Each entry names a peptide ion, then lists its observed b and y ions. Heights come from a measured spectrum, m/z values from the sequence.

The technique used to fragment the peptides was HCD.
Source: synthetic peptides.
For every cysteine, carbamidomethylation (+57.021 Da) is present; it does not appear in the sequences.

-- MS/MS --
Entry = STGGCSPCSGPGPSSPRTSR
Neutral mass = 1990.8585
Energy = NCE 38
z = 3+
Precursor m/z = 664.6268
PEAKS
{175.1190, 111} y1+
{189.0870, 34} b2+
{262.1510, 20} y2+
{303.1299, 35} b4+
{363.1987, 41} y3+
{444.2383, 39} y8++
{472.7491, 23} y9++
{521.2755, 171} y10++
{549.7861, 221} y11++
{593.3022, 189} y12++
{616.3525, 32} y5+
{673.3175, 161} y13++
{721.8439, 999} y14++
{765.3599, 224} y15++
{845.3752, 45} y16++
{873.8859, 68} y17++
{902.3967, 185} y18++
{909.3807, 92} b19++

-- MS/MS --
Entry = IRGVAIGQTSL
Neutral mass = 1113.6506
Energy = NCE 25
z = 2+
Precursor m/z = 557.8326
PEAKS
{132.1019, 137} y1+
{219.1339, 772} y2+
{270.1924, 57} b2+
{320.1816, 390} y3+
{398.2454, 205} b8++
{426.2823, 177} b4+
{448.2402, 34} y4+
{448.7693, 424} b9++
{492.2853, 174} b10++
{497.3195, 257} b5+
{501.2906, 15} y10++
{505.2617, 197} y5+
{610.4035, 942} b6+
{618.3457, 101} y6+
{667.4250, 207} b7+
{689.3828, 80} y7+
{795.4835, 999} b8+
{845.4727, 21} y9+
{896.5312, 838} b9+
{983.5632, 192} b10+
{1001.5738, 46} y10+

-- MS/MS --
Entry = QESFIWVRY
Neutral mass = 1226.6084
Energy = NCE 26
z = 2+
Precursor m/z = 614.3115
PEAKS
{182.0812, 31} y1+
{258.1085, 159} b2+
{312.1686, 5} y4++
{338.1823, 181} y2+
{345.1405, 45} b3+
{368.7107, 21} y5++
{437.2507, 222} y3+
{442.2449, 38} y6++
{485.7609, 6} y7++
{492.2089, 33} b4+
{523.7745, 78} b8++
{623.3300, 999} y4+
{736.4141, 386} y5+
{791.3723, 7} b6+
{883.4825, 126} y6+
{890.4407, 7} b7+
{970.5145, 421} y7+
{1046.5417, 5} b8+
{1099.5571, 53} y8+

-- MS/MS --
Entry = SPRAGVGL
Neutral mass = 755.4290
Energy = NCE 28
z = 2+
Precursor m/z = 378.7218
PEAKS
{132.1019, 618} y1+
{185.0921, 17} b2+
{189.1234, 831} y2+
{235.1295, 19} b5++
{284.6637, 15} b6++
{288.1918, 11} y3+
{313.1745, 32} b7++
{335.2057, 75} y7++
{341.1932, 53} b3+
{345.2133, 2} y4+
{412.2303, 30} b4+
{416.2504, 4} y5+
{469.2518, 297} b5+
{568.3202, 999} b6+
{572.3515, 90} y6+
{625.3416, 919} b7+
{669.4042, 76} y7+

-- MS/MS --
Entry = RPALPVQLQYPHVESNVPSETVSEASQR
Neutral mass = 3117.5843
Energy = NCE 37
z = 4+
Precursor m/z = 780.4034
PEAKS
{175.1190, 141} y1+
{254.1611, 25} b2+
{268.1712, 59} b5++
{303.1775, 34} y2+
{317.7054, 12} b6++
{325.1983, 30} b3+
{381.7347, 50} b7++
{390.2096, 120} y3+
{438.2767, 213} b8++
{438.2823, 213} b4+
{461.2467, 319} y4+
{502.3060, 63} b9++
{583.8376, 70} b10++
{590.2892, 206} y5+
{595.7860, 60} y11++
{619.2975, 6} y17+++
{632.3641, 19} b11++
{634.4035, 107} b6+
{677.3213, 999} y6+
{700.8935, 423} b12++
{750.4277, 191} b13++
{762.4621, 122} b7+
{776.3897, 260} y7+
{814.7640, 9} b22+++
{814.9490, 258} b14++
{858.4650, 119} b15++
{875.5461, 59} b8+
{877.4374, 227} y8+
{915.4865, 523} b16++
{965.0207, 302} b17++
{1003.6047, 151} b9+
{1006.4800, 97} y9+
{1057.0631, 8} b19++
{1058.5007, 14} y19++
{1093.5120, 166} y10+
{1166.6681, 344} b10+
{1190.5648, 201} y11+
{1400.7798, 31} b12+
{1499.8481, 12} b13+

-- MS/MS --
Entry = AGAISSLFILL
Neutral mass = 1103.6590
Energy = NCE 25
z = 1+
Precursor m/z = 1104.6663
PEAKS
{245.1860, 20} y2+
{313.1870, 54} b4+
{400.2191, 48} b5+
{487.2511, 124} b6+
{600.3351, 275} b7+
{618.4225, 24} y5+
{747.4036, 937} b8+
{860.4876, 999} b9+
{973.5717, 389} b10+

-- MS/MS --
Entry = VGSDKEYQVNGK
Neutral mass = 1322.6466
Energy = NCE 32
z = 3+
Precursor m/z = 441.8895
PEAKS
{147.1128, 535} y1+
{157.0972, 312} b2+
{204.1343, 437} y2+
{244.1292, 212} b3+
{318.1772, 425} y3+
{417.2456, 226} y4+
{584.2856, 234} y10++
{612.7964, 999} y11++
{708.3675, 388} y6+
{837.4101, 419} y7+

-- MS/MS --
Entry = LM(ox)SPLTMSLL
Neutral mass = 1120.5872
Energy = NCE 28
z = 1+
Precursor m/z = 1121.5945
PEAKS
{261.1267, 285} b2+
{348.1588, 296} b3+
{445.2115, 223} b4+
{463.2585, 55} y4+
{558.2956, 392} b5+
{564.3062, 120} y5+
{659.3433, 328} b6+
{774.4430, 999} y7+
{790.3838, 718} b7+
{861.4750, 375} y8+
{877.4158, 419} b8+
{990.4999, 472} b9+

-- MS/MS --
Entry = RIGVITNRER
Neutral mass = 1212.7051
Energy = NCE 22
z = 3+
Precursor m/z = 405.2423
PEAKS
{175.1190, 400} y1+
{287.6564, 83} y4++
{304.1616, 58} y2+
{426.2823, 592} b4+
{455.7827, 92} b8++
{472.7672, 209} y8++
{520.3040, 999} b9++
{529.3093, 752} y9++
{539.3664, 208} b5+
{640.4141, 57} b6+
{675.3533, 59} y5+

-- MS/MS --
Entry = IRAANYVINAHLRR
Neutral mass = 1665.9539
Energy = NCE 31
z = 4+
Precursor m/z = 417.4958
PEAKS
{175.1190, 106} y1+
{206.6370, 2} b4++
{222.6557, 2} y3++
{263.6584, 14} b5++
{270.1924, 17} b2+
{291.1852, 21} y4++
{293.8472, 8} y7+++
{326.7037, 41} y5++
{341.2296, 16} b3+
{381.2245, 3} y9+++
{383.7252, 233} y6++
{394.7243, 2} b7++
{412.2667, 51} b4+
{440.2672, 999} y7++
{444.3041, 10} y3+
{489.8014, 276} y8++
{518.6306, 13} y13+++
{526.3096, 247} b5+
{571.3331, 61} y9++
{581.3630, 10} y4+
{628.3546, 6} y10++
{652.4001, 8} y5+
{689.3729, 178} b6+
{766.4431, 5} y6+
{788.4413, 15} b7+

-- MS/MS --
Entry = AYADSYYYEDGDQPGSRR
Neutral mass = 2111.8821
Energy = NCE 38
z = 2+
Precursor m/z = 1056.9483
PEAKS
{175.1190, 696} y1+
{235.1077, 810} b2+
{306.1448, 218} b3+
{331.2201, 24} y2+
{421.1718, 188} b4+
{475.2736, 19} y4+
{494.2338, 92} y9++
{508.2038, 194} b5+
{558.7551, 26} y10++
{572.3263, 318} y5+
{671.2672, 171} b6+
{700.3849, 999} y6+
{721.8184, 114} y12++
{803.3500, 80} y13++
{834.3304, 99} b7+
{846.8661, 845} y14++
{872.4333, 505} y8+
{904.3795, 32} y15++
{939.8981, 58} y16++
{987.4603, 84} y9+
{1021.4297, 26} y17++
{1116.5028, 20} y10+
{1279.5662, 27} y11+

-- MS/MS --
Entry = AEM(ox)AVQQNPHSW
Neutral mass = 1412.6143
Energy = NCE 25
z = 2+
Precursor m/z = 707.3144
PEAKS
{201.0870, 98} b2+
{205.0972, 18} y1+
{292.1292, 48} y2+
{348.1224, 456} b3+
{419.1595, 714} b4+
{429.1881, 245} y3+
{448.7041, 10} y7++
{498.2383, 15} y8++
{518.2279, 642} b5+
{526.2408, 592} y4+
{533.7569, 5} y9++
{561.7535, 21} b10++
{605.2695, 67} b11++
{607.2746, 592} y10++
{640.2838, 384} y5+
{646.2865, 179} b6+
{671.7959, 62} y11++
{768.3423, 415} y6+
{774.3451, 189} b7+
{888.3880, 177} b8+
{896.4009, 999} y7+
{985.4407, 8} b9+
{995.4694, 448} y8+
{1066.5065, 413} y9+
{1122.4996, 27} b10+
{1209.5317, 9} b11+
{1213.5419, 72} y10+

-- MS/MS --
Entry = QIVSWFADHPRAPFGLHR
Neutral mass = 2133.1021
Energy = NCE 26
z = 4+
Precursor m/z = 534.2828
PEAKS
{175.1190, 154} y1+
{242.1499, 134} b2+
{396.5563, 51} y10+++
{458.5777, 45} y12+++
{507.6005, 490} y13+++
{525.8014, 656} y9++
{569.6270, 245} y14+++
{570.6231, 59} b15+++
{594.3309, 288} y10++
{598.6376, 999} y15+++
{631.6604, 650} y16+++
{651.8444, 183} y11++
{687.3629, 558} y12++
{760.8971, 571} y13++
{761.3981, 675} b6+
{853.9368, 110} y14++
{897.4528, 69} y15++

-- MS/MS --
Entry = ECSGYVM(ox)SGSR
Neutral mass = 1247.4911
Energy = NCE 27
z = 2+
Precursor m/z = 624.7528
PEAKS
{290.0805, 377} b2+
{319.1725, 76} y3+
{406.2045, 501} y4+
{408.1895, 98} y7++
{480.2162, 170} y9++
{553.2399, 903} y5+
{560.2315, 123} y10++
{597.1973, 91} b5+
{652.3083, 999} y6+
{815.3716, 299} y7+
{872.3931, 439} y8+
{959.4251, 903} y9+